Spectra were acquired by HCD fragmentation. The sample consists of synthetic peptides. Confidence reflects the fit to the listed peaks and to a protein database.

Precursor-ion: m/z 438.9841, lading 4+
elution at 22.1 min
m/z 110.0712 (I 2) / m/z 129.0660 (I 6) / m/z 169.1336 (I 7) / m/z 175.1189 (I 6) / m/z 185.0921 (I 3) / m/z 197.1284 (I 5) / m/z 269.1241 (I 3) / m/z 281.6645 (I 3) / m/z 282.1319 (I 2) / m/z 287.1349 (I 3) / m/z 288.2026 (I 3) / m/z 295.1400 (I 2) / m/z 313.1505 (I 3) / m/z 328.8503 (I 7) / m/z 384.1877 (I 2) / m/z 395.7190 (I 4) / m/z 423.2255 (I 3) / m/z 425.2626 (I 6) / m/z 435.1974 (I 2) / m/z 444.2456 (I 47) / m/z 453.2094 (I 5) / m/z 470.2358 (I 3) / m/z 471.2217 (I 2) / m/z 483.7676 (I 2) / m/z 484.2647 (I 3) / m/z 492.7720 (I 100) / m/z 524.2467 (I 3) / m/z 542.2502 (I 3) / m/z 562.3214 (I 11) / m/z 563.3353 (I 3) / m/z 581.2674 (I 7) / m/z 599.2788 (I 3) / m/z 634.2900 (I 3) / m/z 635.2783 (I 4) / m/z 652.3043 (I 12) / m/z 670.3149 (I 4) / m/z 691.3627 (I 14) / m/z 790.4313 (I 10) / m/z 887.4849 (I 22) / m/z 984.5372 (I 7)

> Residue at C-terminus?
Arginine (R)

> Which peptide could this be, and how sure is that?
  GATGPSQAVPPVEHHLR, very high

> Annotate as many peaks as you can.
492.7720 (y8^2), 444.2456 (y7^2), 887.4849 (y7), 691.3627 (y5), 652.3043 (b8-H2O), 562.3214 (y4), 790.4313 (y6), 169.1336 (internal-VP-CO), 984.5372 (y8), 328.8503 (y8^3), 581.2674 (b7-H2O), 425.2626 (y3), 175.1189 (y1), 129.0660 (b2), 197.1284 (internal-VP), 453.2094 (b6-H2O), 395.7190 (y6^2), 670.3149 (b8), 269.1241 (b4-H2O), 288.2026 (y2), 287.1349 (b4), 313.1505 (internal-PSQ), 185.0921 (internal-PS), 423.2255 (internal-PPVE), 281.6645 (y4^2), 599.2788 (b7), 295.1400 (internal-PSQ-H2O), 384.1877 (b5), 110.0712 (immonium H), 483.7676 (y8-H2O^2), 471.2217 (b6)

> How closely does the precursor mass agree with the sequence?
The error is +0.3 ppm, given a calculated m/z of 438.9840.

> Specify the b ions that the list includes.
b2, b4, b5, b6, b7 and b8.

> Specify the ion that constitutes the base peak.
m/z 492.7720: y8^2, the last 8 residues (PPVEHHLR), charge 2+.